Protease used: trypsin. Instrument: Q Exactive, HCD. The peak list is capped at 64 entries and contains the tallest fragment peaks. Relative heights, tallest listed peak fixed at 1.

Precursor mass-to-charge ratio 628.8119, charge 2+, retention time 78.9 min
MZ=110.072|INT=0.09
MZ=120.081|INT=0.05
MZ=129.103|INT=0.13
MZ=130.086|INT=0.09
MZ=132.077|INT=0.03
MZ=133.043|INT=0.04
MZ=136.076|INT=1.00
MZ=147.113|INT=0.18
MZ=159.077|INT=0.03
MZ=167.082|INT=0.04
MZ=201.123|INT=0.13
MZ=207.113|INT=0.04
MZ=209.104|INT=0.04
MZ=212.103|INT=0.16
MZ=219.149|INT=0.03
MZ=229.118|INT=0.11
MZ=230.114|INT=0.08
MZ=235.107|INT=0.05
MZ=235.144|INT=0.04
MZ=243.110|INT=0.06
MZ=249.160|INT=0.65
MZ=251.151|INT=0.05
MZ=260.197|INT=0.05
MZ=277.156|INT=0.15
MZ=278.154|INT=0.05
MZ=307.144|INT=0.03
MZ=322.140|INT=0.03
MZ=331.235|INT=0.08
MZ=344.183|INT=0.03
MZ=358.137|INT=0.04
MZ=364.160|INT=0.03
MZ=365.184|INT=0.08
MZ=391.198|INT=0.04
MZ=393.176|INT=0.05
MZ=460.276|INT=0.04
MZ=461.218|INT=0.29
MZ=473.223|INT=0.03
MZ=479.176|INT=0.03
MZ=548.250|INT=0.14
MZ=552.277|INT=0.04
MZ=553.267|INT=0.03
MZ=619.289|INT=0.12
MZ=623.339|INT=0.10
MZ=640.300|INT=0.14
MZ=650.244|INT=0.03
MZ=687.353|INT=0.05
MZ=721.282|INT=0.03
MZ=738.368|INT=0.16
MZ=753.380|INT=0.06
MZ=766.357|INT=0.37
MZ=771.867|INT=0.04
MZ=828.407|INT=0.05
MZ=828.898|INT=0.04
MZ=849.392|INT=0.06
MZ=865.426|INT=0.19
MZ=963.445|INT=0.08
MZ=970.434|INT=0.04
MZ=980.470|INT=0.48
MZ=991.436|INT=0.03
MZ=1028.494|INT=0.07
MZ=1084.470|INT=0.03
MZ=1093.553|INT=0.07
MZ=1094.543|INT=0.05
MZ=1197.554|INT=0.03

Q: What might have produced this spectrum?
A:
* YLNQDYEALK [near certain]

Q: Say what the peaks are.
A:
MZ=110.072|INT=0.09 [none]
MZ=120.081|INT=0.05 [none]
MZ=129.103|INT=0.13 [y1-H2O]
MZ=130.086|INT=0.09 [y1-NH3]
MZ=132.077|INT=0.03 [none]
MZ=133.043|INT=0.04 [none]
MZ=136.076|INT=1.00 [immonium Y]
MZ=147.113|INT=0.18 [y1]
MZ=159.077|INT=0.03 [none]
MZ=167.082|INT=0.04 [none]
MZ=201.123|INT=0.13 [none]
MZ=207.113|INT=0.04 [none]
MZ=209.104|INT=0.04 [none]
MZ=212.103|INT=0.16 [none]
MZ=219.149|INT=0.03 [none]
MZ=229.118|INT=0.11 [none]
MZ=230.114|INT=0.08 [none]
MZ=235.107|INT=0.05 [none]
MZ=235.144|INT=0.04 [none]
MZ=243.110|INT=0.06 [int NQ]
MZ=249.160|INT=0.65 [a2]
MZ=251.151|INT=0.05 [none]
MZ=260.197|INT=0.05 [y2]
MZ=277.156|INT=0.15 [b2]
MZ=278.154|INT=0.05 [none]
MZ=307.144|INT=0.03 [none]
MZ=322.140|INT=0.03 [none]
MZ=331.235|INT=0.08 [y3]
MZ=344.183|INT=0.03 [none]
MZ=358.137|INT=0.04 [int NQD]
MZ=364.160|INT=0.03 [none]
MZ=365.184|INT=0.08 [none]
MZ=391.198|INT=0.04 [b3]
MZ=393.176|INT=0.05 [none]
MZ=460.276|INT=0.04 [y4]
MZ=461.218|INT=0.29 [none]
MZ=473.223|INT=0.03 [none]
MZ=479.176|INT=0.03 [int DYEA]
MZ=548.250|INT=0.14 [none]
MZ=552.277|INT=0.04 [none]
MZ=553.267|INT=0.03 [none]
MZ=619.289|INT=0.12 [none]
MZ=623.339|INT=0.10 [y5]
MZ=640.300|INT=0.14 [none]
MZ=650.244|INT=0.03 [none]
MZ=687.353|INT=0.05 [none]
MZ=721.282|INT=0.03 [none]
MZ=738.368|INT=0.16 [y6]
MZ=753.380|INT=0.06 [none]
MZ=766.357|INT=0.37 [none]
MZ=771.867|INT=0.04 [none]
MZ=828.407|INT=0.05 [none]
MZ=828.898|INT=0.04 [none]
MZ=849.392|INT=0.06 [y7-NH3]
MZ=865.426|INT=0.19 [none]
MZ=963.445|INT=0.08 [y8-NH3]
MZ=970.434|INT=0.04 [none]
MZ=980.470|INT=0.48 [y8]
MZ=991.436|INT=0.03 [none]
MZ=1028.494|INT=0.07 [none]
MZ=1084.470|INT=0.03 [none]
MZ=1093.553|INT=0.07 [y9]
MZ=1094.543|INT=0.05 [none]
MZ=1197.554|INT=0.03 [none]
Probably co-isolated: VELHAHLNGC[+57.0215]ISSSTMK, 3+, precursor 628.64. Ions: 229.118 -> b2 | 278.154 -> y2 | 553.267 -> y5 | 640.300 -> y6 | 753.380 -> y7 | 970.434 -> y9 | 1197.554 -> y11